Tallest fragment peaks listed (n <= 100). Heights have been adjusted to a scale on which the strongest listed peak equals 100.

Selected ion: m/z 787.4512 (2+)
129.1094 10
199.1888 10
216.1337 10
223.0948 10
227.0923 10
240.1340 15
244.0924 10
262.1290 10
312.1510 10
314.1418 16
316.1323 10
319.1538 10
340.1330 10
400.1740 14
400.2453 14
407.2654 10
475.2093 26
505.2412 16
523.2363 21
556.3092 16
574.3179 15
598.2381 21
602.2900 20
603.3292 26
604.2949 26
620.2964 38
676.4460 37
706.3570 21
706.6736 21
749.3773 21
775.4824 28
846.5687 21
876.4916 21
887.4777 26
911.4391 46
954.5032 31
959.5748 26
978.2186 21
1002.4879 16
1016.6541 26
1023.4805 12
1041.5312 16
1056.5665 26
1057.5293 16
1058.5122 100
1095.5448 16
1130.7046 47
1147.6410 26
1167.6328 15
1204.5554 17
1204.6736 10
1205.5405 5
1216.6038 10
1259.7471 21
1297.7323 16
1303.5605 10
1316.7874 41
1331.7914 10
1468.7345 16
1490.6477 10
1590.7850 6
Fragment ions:
b3-H2O	240.1340
y3	407.2654
b7-NH3	598.2381
y6	676.4460
y7	775.4824
y8	846.5687
y10	1016.6541
y11	1130.7046
b13	1167.6328
y12	1259.7471
b14-NH3	1297.7323
y13	1316.7874
Leading candidate: ASVGENGLAVIGVFLK
Chance of being right: 0.99
Lower-ranked matches: none
Modifications: none | Elemental formula: C72H120N18O21 | Calculated mass: 1572.8875 Da | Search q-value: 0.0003 | Measured neutral mass: 1572.888 Da | Order not fixed by the main ion series: A1-V3, G7-L8, I11-V13, F14-K16

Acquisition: Protease for the digest: trypsin.